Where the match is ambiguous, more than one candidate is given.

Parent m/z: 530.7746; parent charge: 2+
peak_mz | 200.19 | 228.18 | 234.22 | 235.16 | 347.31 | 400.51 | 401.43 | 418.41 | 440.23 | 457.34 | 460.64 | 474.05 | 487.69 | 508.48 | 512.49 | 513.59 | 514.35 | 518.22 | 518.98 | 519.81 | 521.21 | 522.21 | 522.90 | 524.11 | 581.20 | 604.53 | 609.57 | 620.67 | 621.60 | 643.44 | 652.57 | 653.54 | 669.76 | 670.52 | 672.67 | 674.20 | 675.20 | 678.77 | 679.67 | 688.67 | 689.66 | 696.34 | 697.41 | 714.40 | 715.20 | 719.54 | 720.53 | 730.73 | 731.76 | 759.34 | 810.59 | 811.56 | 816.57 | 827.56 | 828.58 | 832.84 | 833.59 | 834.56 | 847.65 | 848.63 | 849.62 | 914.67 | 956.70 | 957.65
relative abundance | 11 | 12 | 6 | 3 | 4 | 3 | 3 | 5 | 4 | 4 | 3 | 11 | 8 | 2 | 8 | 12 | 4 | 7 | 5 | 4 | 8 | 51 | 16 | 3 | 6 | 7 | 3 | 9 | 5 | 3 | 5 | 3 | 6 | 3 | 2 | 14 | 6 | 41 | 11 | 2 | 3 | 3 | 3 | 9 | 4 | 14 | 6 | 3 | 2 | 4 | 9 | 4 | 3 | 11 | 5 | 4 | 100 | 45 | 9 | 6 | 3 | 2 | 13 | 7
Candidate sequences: {"NLNDWAISK": 0.99}
Mods: none; Formula: C47H73N13O15; Theoretical neutral mass: 1059.5349 Da; Explained intensity: 57%; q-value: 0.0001; Neutral mass: 1059.535 Da; Order not shown by the fragments: none
Fragment matches:
200.19 → a2
228.18 → b2
234.22 → y2
347.31 → y3
401.43 → y4-NH3
418.41 → y4
440.23 → b4-NH3
457.34 → b4
474.05 → y8²⁺
522.21 → precursor-H2O²⁺
604.53 → y5
643.44 → b5
697.41 → b6-NH3
714.40 → b6
715.20 → b6 isotope
719.54 → y6
720.53 → y6 isotope
810.59 → b7-NH3
811.56 → b7-NH3 isotope
816.57 → y7-NH3
827.56 → b7
828.58 → b7 isotope
833.59 → y7
834.56 → y7 isotope
914.67 → b8

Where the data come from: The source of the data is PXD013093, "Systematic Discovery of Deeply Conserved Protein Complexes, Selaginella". The sample was taken from Selaginella moellendorffii. Recorded for this sample: run type: fraction series; material: green tissue; extract: native protein extract, size exclusion chromatography; fraction: SEC fraction 26. Enzyme: trypsin. Note that the instrument was Orbitrap Fusion Lumos. Expect fragment mass errors of up to 0.5 m/z.